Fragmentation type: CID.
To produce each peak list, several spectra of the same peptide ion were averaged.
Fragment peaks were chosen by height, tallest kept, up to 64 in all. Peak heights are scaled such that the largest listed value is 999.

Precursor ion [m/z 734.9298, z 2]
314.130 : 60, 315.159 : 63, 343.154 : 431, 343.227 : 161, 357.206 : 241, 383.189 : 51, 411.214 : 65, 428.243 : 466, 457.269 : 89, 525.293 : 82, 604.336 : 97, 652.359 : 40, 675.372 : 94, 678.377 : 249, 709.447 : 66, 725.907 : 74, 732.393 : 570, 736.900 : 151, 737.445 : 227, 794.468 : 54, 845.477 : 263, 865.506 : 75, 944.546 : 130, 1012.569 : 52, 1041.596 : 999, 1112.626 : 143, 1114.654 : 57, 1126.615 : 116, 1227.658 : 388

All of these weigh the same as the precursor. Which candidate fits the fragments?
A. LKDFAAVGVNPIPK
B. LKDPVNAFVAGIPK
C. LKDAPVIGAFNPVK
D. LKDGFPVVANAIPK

C
Counting the matched b and y ions gives 4 for A, 4 for B, 19 for C and 5 for D.

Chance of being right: 0.99
Peak identities: 315.159 (int KDA), 343.227 (y3), 357.206 (b3), 383.189 (int DAPV), 411.214 (b4-NH3), 428.243 (b4), 457.269 (y4), 525.293 (b5), 604.336 (y5), 675.372 (y6), 678.377 (y13^2), 709.447 (a7), 725.907 (precursor-H2O^2), 732.393 (y7), 737.445 (b7), 794.468 (b8), 845.477 (y8), 865.506 (b9), 944.546 (y9), 1012.569 (b10), 1041.596 (y10), 1112.626 (y11), 1126.615 (b11), 1227.658 (y12)